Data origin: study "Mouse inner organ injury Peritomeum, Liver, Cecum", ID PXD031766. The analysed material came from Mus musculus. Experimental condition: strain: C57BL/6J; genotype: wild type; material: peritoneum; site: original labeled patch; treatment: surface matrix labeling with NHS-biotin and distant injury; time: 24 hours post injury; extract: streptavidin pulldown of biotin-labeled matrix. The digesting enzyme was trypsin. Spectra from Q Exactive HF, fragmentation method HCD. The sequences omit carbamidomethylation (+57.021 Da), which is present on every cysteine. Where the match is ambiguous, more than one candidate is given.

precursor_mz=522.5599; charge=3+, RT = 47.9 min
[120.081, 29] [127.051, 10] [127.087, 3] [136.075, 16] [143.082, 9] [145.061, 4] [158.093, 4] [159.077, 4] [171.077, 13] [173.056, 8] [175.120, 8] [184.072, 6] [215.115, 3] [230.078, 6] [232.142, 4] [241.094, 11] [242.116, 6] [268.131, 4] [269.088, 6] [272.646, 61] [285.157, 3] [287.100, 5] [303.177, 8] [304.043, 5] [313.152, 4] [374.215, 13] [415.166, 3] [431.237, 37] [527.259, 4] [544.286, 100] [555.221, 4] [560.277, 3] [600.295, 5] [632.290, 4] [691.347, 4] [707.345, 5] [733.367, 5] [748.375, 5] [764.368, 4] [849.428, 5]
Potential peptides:
  GDGGP[Oxidation]P[Oxidation]GM[Oxidation]TGFP[Oxidation]GAAGR 75%
Neutral mass: 1564.658 Da
Peak labels: imm(F) 120.081; int. AA 143.082; a2 145.061; y1-NH3 158.093; int. TG 159.077; int. GP[Oxidation] 171.077; b2 173.056; y1 175.120; y2-NH3 215.115; b3 230.078; y2 232.142; int. P[Oxidation]GA 242.116; b4-H2O 269.088; y6(2+) 272.646; b4 287.100; y3 303.177; int. P[Oxidation]GAA 313.152; y4 374.215; y5 431.237; y6-NH3 527.259; y6 544.286; y7 691.347; y8 748.375; y9 849.428